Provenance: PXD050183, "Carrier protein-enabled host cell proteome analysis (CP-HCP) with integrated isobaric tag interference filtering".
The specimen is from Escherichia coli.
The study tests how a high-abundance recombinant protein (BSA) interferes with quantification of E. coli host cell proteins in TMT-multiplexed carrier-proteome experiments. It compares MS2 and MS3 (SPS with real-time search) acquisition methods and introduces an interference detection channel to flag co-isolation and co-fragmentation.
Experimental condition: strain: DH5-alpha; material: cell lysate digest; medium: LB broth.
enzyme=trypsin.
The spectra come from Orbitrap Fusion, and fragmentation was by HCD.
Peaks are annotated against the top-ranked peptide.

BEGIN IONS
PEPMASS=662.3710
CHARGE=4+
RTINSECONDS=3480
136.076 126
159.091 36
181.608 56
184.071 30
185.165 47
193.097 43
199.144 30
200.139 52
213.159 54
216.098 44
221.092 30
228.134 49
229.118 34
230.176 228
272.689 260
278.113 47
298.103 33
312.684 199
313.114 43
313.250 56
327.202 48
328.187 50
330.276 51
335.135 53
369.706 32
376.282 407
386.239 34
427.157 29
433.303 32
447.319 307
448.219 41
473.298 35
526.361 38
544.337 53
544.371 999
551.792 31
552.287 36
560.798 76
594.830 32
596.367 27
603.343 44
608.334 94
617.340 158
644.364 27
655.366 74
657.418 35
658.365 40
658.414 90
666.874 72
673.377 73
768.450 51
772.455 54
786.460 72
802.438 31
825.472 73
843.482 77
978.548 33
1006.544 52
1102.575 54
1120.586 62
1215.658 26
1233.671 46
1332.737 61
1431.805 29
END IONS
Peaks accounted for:
m/z 544.371: y3
m/z 376.282: y1
m/z 447.319: y2
m/z 272.689: y3 2+
m/z 617.340: b9 2+
m/z 136.076: Y immonium
m/z 608.334: y9 2+
m/z 658.414: y4
m/z 843.482: b6
m/z 560.798: b8 2+
m/z 655.366: b4-H2O
m/z 825.472: b6-H2O
m/z 673.377: b4
m/z 786.460: b5
m/z 666.874: b10 2+
m/z 1120.586: b8
m/z 1332.737: b10
m/z 213.159: int. LV
m/z 772.455: y5
m/z 1102.575: y8
m/z 335.135: int. GYN
m/z 200.139: int. NL-CO
m/z 1006.544: b7
m/z 768.450: b5-H2O
m/z 328.187: b4-H2O 2+
m/z 228.134: int. NL
m/z 327.202: int. NLV
m/z 185.165: int. LV-CO
m/z 278.113: int. YN
m/z 1233.671: b9
m/z 216.098: int. SQ
m/z 193.097: int. GY-CO
m/z 448.219: int. LGYN
m/z 658.365: b10-NH3 2+
m/z 526.361: y3-H2O
m/z 552.287: b8-NH3 2+
m/z 657.418: int. ADK[TMT6plex]L
m/z 473.298: int. DK[TMT6plex]
m/z 229.118: int. LD
m/z 978.548: y16-H2O 2+
m/z 298.103: b3-H2O
m/z 551.792: y8 2+
m/z 199.144: int. VV
m/z 221.092: int. GY
m/z 1431.805: b11
m/z 1215.658: y9
Sequences that fit: {"EADK[TMT6plex]LGYNLVVLDSQNNPAK[TMT6plex]": "very high, 99%"}
PTMs: a TMT 6/10/11-plex tag on K4 and a TMT 6/10/11-plex tag on K20
Elemental formula: C111[13C]8H194N28[15N]2O37
Calculated monoisotopic mass: 2645.4430 Da
Precursor mass error: +4.5 ppm
Share of listed intensity explained: 81%
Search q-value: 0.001
Taxon: Escherichia coli
Precursor neutral mass: 2645.455 Da
Residues the ladder does not order: E1-K4, D13-Q15